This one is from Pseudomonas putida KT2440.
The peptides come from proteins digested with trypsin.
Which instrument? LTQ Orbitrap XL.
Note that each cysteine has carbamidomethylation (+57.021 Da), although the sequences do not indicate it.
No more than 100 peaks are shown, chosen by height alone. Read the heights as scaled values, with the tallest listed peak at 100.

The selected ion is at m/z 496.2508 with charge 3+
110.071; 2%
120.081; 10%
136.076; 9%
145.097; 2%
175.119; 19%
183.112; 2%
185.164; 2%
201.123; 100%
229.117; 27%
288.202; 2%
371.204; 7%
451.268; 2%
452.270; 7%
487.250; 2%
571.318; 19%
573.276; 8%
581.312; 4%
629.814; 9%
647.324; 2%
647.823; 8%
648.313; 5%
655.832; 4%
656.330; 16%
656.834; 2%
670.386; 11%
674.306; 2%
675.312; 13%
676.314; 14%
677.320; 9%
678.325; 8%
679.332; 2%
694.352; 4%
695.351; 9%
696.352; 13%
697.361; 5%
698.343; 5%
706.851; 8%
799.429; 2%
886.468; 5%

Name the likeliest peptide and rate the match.
DLLGDSSEVSLSHK
Est. probability: 99%

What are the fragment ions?
y3 371.20, y5 571.32, y6 670.39, y7 799.43, y8 886.47, y9++ 487.25, y11++ 573.28, y12++ 629.81, b2 229.12, a2 201.12, imm(H) 110.07

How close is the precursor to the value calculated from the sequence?
We calculate m/z 496.2510, so the error is -0.4 ppm.

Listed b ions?
b2.